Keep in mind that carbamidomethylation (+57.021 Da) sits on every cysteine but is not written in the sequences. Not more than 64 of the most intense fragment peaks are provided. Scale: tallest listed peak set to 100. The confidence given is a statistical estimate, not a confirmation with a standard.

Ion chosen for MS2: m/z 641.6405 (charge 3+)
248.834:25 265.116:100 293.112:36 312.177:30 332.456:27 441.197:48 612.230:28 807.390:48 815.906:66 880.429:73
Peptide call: YEEGFDRHELEMVLR
Reliability: 60%
Interpreted peaks:
248.834 25 unassigned
265.116 100 a2
293.112 36 b2
312.177 30 unassigned
332.456 27 unassigned
441.197 48 unassigned
612.230 28 unassigned
807.390 48 y13-NH3++
815.906 66 y13++
880.429 73 y14++

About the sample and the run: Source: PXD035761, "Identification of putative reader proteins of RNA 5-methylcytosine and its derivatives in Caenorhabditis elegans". Derived from Caenorhabditis elegans. The sample: material: whole worm lysate, RNA bait pulldown; time: gravid adult; medium: NGM plates with E. coli HB101. Proteins were subjected to digestion with trypsin. Instrument for these spectra: Q Exactive. Where isotope peaks gave a fragment's charge, it was converted to its singly charged m/z.